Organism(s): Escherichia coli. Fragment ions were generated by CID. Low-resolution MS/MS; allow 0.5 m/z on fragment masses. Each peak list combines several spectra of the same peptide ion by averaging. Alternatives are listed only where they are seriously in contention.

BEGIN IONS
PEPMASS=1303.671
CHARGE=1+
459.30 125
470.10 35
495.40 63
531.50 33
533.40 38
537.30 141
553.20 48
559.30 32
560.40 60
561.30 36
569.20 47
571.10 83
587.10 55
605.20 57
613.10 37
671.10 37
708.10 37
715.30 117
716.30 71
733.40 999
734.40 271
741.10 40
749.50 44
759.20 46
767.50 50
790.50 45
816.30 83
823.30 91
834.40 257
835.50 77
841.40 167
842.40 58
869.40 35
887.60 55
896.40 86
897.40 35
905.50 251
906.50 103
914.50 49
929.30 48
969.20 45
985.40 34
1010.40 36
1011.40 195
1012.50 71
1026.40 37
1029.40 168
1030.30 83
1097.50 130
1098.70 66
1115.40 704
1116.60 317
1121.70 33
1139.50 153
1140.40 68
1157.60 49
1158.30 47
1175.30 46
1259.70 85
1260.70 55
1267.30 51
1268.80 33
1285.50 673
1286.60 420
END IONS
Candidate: GMPIATPVFDGAK
Estimated confidence: 99%
Close rivals: none
Formula: C59H94N14O17S | Explained intensity: 68% | Protein match: DNA-directed RNA polymerase subunit beta (rpoB, P0A8V2) | Position in protein: 1179-1191 | Organism: Escherichia coli | Order not shown by the fragments: G1-M2, P3-I4, P7-V8, F9-D10, G11-K13
Assigned peaks: 537.30 y5, 571.10 b6, 715.30 y7-18, 716.30 y7-18 M+1, 733.40 y7, 734.40 y7 M+1, 816.30 y8-18, 834.40 y8, 835.50 y8 M+1, 896.40 b9-18, 897.40 b9-18 M+1, 905.50 y9, 906.50 y9 M+1, 1011.40 b10-18, 1012.50 b10-18 M+1, 1029.40 b10, 1030.30 b10 M+1, 1097.50 y11-18, 1098.70 y11-18 M+1, 1115.40 y11, 1116.60 y11 M+1, 1139.50 b12-18, 1140.40 b12-18 M+1, 1285.50 precursor-18